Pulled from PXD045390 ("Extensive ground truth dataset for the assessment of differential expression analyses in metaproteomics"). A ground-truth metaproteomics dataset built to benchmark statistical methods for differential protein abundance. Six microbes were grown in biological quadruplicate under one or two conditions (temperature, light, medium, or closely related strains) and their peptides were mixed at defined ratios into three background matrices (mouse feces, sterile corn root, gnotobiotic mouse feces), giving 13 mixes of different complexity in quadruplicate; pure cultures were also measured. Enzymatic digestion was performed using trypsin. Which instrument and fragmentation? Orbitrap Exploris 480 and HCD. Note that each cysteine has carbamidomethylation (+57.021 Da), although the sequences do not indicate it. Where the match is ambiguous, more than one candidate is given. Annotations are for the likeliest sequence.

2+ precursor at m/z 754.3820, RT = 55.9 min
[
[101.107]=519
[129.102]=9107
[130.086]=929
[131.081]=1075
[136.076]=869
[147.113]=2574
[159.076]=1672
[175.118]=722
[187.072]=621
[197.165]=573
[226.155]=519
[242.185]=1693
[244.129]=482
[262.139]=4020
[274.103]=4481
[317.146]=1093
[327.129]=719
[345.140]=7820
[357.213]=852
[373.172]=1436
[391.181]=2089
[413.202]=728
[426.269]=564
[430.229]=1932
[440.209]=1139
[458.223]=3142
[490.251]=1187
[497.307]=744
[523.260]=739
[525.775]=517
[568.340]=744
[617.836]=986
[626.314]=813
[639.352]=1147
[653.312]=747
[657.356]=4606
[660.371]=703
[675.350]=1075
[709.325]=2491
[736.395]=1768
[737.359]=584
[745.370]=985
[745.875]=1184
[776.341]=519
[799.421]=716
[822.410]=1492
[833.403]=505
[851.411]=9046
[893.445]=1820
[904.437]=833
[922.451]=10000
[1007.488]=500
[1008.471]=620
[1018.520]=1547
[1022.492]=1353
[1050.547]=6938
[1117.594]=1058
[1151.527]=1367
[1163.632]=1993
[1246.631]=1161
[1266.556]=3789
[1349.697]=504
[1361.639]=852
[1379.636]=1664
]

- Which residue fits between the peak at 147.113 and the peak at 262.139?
  The residue matching the gap of 115.026 is aspartate (D), residue mass 115.027.

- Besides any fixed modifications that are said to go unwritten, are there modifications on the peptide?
  No, none.

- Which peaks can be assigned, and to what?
  m/z 101.11: immonium K
m/z 129.10: y1-H2O
m/z 130.09: y1-NH3
m/z 131.08: a2
m/z 136.08: immonium Y
m/z 147.11: y1
m/z 159.08: b2
m/z 187.07: int. AD
m/z 242.19: int. LK
m/z 244.13: y2-H2O
m/z 262.14: y2
m/z 274.10: b3
m/z 317.15: a4
m/z 327.13: b4-H2O
m/z 345.14: b4
m/z 373.17: y3-H2O
m/z 391.18: y3
m/z 430.23: a5
m/z 440.21: b5-H2O
m/z 458.22: b5
m/z 490.25: y4
m/z 525.78: y9++
m/z 617.84: y11++
m/z 653.31: y5
m/z 657.36: b7
m/z 675.35: y12++
m/z 736.40: b8-H2O
m/z 745.88: p-NH3++
m/z 833.40: y7-H2O
m/z 851.41: y7
m/z 904.44: y8-H2O
m/z 922.45: y8
m/z 1018.52: b10
m/z 1050.55: y9
m/z 1117.59: b11
m/z 1163.63: y10
m/z 1246.63: b12
m/z 1349.70: y12

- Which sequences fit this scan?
  SADALKAPTYVEDK, 0.99